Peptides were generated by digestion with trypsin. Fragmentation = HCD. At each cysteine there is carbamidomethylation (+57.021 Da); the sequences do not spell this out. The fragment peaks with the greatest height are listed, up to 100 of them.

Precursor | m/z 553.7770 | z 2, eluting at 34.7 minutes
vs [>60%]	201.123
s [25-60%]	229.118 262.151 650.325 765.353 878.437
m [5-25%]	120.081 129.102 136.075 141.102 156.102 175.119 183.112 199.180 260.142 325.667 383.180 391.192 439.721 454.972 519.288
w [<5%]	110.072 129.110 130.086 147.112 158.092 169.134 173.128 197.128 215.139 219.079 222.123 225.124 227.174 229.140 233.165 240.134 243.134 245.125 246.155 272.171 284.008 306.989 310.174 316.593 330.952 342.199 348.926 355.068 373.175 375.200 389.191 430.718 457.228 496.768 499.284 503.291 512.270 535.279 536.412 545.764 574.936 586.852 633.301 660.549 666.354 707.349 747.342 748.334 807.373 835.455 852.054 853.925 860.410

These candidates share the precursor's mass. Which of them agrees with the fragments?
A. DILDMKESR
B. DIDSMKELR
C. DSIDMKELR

Candidate A: DILDMKESR. Matched b and y ions by option: 13 for A, 4 for B and 1 for C.

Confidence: very strong
Interpreted peaks: [(201.123, "a2"), (765.353, "y6"), (650.325, "y5"), (229.118, "b2"), (878.437, "y7"), (262.151, "y2"), (439.721, "y7(2+)"), (519.288, "y4"), (325.667, "y5(2+)"), (391.192, "y3"), (199.180, "internal IL-CO"), (175.119, "y1"), (383.180, "y6(2+)"), (260.142, "internal MK"), (457.228, "b4"), (747.342, "y6-H2O"), (633.301, "y5-NH3"), (227.174, "internal IL"), (748.334, "y6-NH3"), (430.718, "y7-H2O(2+)"), (245.125, "y2-NH3"), (342.199, "b3"), (158.092, "y1-NH3")]